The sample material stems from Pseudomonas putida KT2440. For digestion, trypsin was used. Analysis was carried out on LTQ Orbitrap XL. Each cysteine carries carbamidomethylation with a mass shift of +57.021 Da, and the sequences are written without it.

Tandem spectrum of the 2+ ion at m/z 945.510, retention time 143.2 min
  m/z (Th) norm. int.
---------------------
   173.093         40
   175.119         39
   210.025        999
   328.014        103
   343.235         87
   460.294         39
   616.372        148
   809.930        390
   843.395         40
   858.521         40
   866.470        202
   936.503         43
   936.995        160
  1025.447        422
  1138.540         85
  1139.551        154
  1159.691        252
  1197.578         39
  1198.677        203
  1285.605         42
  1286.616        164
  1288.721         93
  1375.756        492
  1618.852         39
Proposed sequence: ASIGWSESTLNKGVLATR
Match probability: 99%
PTMs: none
Bond coverage: 9 of 17
Protein: Outer membrane protein assembly factor BamA (bamA, Q88HI4)
Residues: 564-581
Taxon: Pseudomonas putida
Neutral mass: 1889.005 Da
Peak annotations: 175.119 = y1 +R; 460.294 = y4 +LAT; 616.372 = y6 +GV; 858.521 = y8 +NK; 1159.691 = y11 +STL; 1288.721 = y12 +E; 1375.756 = y13 +S; 1618.852 = y15 +GW; 809.930 = y15^2+; 866.470 = y16^2+ +I; 936.503 = precursor-H2O^2+; 936.995 = precursor-NH3^2+; 173.093 = int AT